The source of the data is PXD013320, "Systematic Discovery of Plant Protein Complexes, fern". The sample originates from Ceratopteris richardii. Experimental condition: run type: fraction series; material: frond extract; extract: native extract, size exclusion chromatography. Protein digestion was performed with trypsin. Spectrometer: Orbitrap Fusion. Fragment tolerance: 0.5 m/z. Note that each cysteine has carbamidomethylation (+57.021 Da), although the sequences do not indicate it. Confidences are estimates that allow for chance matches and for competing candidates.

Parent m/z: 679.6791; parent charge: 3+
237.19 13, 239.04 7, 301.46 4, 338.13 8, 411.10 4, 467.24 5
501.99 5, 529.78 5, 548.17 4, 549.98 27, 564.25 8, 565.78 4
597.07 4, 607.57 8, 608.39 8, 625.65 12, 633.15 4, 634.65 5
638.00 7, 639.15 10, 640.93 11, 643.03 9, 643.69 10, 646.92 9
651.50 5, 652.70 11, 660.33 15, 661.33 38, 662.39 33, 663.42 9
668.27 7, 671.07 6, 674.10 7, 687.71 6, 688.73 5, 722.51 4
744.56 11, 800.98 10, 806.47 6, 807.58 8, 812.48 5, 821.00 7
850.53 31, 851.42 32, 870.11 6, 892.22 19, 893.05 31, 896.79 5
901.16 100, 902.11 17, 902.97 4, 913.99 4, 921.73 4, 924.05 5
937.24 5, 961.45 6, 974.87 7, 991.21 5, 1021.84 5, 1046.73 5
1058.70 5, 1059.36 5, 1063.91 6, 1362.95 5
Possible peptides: {"VHTVLISTQHDETVTNDK": "almost certain, 99%"}
Modified residues: none | Monoisotopic mass: 2036.0174 Da | Precursor error: -1.0 ppm | Order not shown by the fragments: S7-T8, H10-D11, E12-V14, T15-K18
Peak annotations: 237.19 (b2) | 239.04 (y4++) | 338.13 (b3) | 529.78 (y9++) | 549.98 (b10-H2O++) | 640.93 (y17-H2O+++ or y17-NH3+++) | 646.92 (y17+++) | 660.33 (y6-NH3) | 687.71 (y12++) | 744.56 (y13++) | 800.98 (y14++) | 806.47 (y7) | 850.53 (y15++) | 851.42 (b8) | 892.22 (y16-H2O++ or y16-NH3++) | 901.16 (y16++)